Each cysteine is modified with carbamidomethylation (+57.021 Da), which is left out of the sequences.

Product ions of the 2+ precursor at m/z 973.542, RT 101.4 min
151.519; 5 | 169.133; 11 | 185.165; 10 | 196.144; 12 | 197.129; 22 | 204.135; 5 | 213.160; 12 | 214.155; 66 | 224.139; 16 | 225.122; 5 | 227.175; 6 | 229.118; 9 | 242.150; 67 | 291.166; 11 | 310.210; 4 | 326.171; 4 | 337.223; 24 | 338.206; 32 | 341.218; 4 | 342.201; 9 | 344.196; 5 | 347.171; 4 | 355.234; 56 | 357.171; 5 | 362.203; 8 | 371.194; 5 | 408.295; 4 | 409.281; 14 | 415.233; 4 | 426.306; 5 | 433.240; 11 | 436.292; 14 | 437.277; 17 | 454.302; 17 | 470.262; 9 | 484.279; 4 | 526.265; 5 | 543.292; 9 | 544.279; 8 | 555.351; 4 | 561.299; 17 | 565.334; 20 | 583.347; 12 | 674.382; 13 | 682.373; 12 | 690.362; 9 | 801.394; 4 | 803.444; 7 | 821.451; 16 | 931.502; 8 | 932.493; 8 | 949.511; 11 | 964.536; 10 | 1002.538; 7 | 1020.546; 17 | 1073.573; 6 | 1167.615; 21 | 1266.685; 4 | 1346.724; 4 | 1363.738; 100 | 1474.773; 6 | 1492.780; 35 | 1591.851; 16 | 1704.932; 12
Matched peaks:
- 204.135: y2+ +GK
- 291.166: y3+ +S
- 362.203: y4+ +A
- 433.240: y5+ +A
- 561.299: y6+ +Q
- 674.382: y7+ +I
- 821.451: y8+ +F
- 949.511: y9+ +Q
- 1020.546: y10+ +A
- 1167.615: y11+ +F
- 1266.685: y12+ +V
- 1363.738: y13+ +P
- 682.373: y13++
- 1492.780: y14+ +E
- 1591.851: y15+ +V
- 1704.932: y16+ +L
- 242.150: b2+ +QI
- 355.234: b3+ +L
- 454.302: b4+ +V
- 583.347: b5+ +E
- 344.196: y4-H2O+
- 415.233: y5-H2O+
- 543.292: y6-H2O+
- 803.444: y8-H2O+
- 931.502: y9-H2O+
- 1002.538: y10-H2O+
- 1474.773: y14-H2O+
- 224.139: b2-H2O+
- 225.122: b2-NH3+
- 337.223: b3-H2O+
- 338.206: b3-NH3+
- 436.292: b4-H2O+
- 437.277: b4-NH3+
- 565.334: b5-H2O+
- 214.155: a2+
- 426.306: a4+
- 555.351: a5+
- 964.536: p-H2O++
- 169.133: int. PV-CO
- 185.165: int. LV-CO
- 197.129: int. PV
- 213.160: int. LV
- 227.175: int. IL
- 229.118: int. VE
- 326.171: int. VEP
- 342.201: int. LVE
- 347.171: int. FAQ
- 690.362: int. PVFAQF
Rank 1: QILVEPVFAQFIQAASGK, almost certain
Molecular formula: C91H144N22O25; Monoisotopic mass: 1945.0673 Da; Bonds covered: 15 of 17; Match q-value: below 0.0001; Protein match: Photosystem I P700 chlorophyll a apoprotein A2 (psaB, D1J7A4); Protein positions: 452-469

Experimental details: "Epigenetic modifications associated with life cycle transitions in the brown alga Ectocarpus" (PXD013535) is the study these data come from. The specimen is from Ectocarpus siliculosus. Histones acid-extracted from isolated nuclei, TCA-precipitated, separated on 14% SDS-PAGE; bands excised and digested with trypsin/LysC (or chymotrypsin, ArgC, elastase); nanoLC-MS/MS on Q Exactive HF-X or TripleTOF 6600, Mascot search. Digestion was done with trypsin. Mass spectrometer Q Exactive HF-X, fragmentation HCD.